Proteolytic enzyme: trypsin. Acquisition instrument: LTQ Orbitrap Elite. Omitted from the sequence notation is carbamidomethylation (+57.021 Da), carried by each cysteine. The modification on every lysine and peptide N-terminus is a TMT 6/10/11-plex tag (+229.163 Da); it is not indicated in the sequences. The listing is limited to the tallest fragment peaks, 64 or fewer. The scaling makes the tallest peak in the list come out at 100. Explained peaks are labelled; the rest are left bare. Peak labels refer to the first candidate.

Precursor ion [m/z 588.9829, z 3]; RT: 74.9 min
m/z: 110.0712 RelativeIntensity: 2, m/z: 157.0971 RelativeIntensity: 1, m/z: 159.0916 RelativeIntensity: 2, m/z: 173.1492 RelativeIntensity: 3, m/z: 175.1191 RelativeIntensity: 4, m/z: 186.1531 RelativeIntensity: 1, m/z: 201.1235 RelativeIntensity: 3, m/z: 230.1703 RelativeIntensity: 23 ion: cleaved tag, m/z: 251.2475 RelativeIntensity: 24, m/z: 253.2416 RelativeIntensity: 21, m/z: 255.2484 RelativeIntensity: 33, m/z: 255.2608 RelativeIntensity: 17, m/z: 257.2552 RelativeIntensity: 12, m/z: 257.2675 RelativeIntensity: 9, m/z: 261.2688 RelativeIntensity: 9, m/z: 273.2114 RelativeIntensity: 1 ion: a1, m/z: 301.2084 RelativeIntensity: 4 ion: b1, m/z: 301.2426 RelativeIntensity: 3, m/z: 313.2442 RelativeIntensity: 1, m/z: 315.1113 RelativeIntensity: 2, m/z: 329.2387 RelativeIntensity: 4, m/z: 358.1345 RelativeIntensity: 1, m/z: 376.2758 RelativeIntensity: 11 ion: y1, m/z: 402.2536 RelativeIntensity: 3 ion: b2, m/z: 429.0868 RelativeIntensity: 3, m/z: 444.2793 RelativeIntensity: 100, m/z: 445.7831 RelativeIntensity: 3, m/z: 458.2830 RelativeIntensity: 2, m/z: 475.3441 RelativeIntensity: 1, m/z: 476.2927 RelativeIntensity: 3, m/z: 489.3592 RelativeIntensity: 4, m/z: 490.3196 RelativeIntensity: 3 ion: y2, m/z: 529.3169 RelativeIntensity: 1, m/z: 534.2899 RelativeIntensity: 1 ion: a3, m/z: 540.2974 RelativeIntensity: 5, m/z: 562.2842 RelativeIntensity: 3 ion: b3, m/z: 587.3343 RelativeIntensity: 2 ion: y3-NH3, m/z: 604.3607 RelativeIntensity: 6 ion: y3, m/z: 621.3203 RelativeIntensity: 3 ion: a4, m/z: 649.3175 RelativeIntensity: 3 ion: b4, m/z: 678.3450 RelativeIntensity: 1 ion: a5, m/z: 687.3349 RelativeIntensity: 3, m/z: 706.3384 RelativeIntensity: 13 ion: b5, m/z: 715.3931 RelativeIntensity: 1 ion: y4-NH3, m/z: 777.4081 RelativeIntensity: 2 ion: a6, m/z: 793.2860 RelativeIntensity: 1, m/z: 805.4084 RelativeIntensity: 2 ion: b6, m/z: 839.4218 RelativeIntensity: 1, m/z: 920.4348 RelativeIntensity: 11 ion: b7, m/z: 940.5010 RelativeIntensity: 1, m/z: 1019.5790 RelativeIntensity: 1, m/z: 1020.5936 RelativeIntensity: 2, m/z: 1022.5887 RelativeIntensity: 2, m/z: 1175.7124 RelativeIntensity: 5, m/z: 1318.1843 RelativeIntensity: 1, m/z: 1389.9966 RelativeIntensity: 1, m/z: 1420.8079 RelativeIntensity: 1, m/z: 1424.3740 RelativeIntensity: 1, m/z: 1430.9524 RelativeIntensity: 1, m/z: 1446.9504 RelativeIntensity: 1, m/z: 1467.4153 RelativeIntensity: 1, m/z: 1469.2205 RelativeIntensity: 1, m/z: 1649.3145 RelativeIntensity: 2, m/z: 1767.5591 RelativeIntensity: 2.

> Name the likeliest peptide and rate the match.
ATCSGVDLQNNK
Assignment confidence: secure
Also possible: none

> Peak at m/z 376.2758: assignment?
Identity of m/z 376.2758: y1 - the last residue (K), charge 1+.

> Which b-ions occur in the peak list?
b1, b2, b3, b4, b5, b6 and b7.

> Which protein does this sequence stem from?
Alpha-2-macroglobulin bait region domain-containing protein (A0A3Q2CIB5), residues 922 to 933.

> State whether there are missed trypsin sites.
There are none.